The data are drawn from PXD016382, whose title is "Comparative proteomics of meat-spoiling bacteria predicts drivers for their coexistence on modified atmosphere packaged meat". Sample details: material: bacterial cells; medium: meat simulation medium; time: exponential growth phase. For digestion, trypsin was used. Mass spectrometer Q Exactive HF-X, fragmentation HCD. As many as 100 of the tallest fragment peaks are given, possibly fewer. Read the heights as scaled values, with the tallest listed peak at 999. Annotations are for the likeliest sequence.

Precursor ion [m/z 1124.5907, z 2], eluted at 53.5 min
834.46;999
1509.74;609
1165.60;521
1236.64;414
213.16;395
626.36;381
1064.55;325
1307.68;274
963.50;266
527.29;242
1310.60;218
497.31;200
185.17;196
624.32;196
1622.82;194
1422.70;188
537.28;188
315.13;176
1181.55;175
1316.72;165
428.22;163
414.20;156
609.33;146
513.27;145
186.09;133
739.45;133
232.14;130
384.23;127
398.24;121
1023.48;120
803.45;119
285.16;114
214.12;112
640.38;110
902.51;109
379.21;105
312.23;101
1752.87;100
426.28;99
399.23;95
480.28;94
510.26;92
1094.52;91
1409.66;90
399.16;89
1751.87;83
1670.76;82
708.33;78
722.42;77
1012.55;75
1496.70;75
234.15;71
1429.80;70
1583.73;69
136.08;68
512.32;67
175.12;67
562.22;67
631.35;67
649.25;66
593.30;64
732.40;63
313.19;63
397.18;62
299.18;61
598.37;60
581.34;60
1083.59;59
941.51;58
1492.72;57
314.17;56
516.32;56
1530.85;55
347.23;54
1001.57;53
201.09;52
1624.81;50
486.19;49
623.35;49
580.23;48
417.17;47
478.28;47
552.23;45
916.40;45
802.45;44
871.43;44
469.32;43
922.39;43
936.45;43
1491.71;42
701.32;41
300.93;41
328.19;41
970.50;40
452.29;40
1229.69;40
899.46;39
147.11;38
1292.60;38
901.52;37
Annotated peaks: y1 +R 175.12 | y2 +G 232.14 | y3 +F 379.21 | y5 +GT 537.28 | y6 +S 624.32 | y8 +PL 834.46 | y9 +E 963.50 | y10 +T 1064.55 | y11 +T 1165.60 | y12 +A 1236.64 | y13 +A 1307.68 | y14 +D 1422.70 | y15 +S 1509.74 | y16 +I 1622.82 | y17 +E 1751.87 | b2 +IV 213.16 | b3 +V 312.23 | b4 +N 426.28 | b5 +A 497.31 | b6 +E 626.36 | b7 +I 739.45 | b9 +SD 941.51 | b10 +A 1012.55 | b11 +A 1083.59 | y15-NH3 1492.72 | b5-NH3 480.28 | b6-NH3 609.33 | b7-NH3 722.42 | a2 185.17 | a5 469.32 | a6 598.37 | NA internal 186.09 | VN internal 214.12 | VNA internal 285.16 | VVN internal 313.19 | AEI internal 314.17 | NAE internal 315.13 | VVNA internal 384.23 | VNAE internal 414.20 | NAEI internal 428.22 | y17 isotope 1752.87
Top candidate: IVVNAEISDAATTEPLSGTFGR
Probability correct: 99%
Lower-ranked matches: none
Precursor mass error: +12.7 ppm | Intensity explained: 65% | Bonds covered: 18 of 21 | Observed mass: 2247.167 Da
Further peaks fit a co-eluting peptide: EATDYSSSVESASDIDDMLSK, charge 2, m/z 1125.50; its peaks: y1 147.11 | b2 201.09 | y2 234.15 | y3 347.23 | b4 417.17 | y4 478.28 | b5 580.23 | y5 593.30 | y6 708.33 | y8 936.45 | y9 1023.48 | y10 1094.52 | y11 1181.55 | y12 1310.60 | y13 1409.66 | y14 1496.70 | y15 1583.73 | y16 1670.76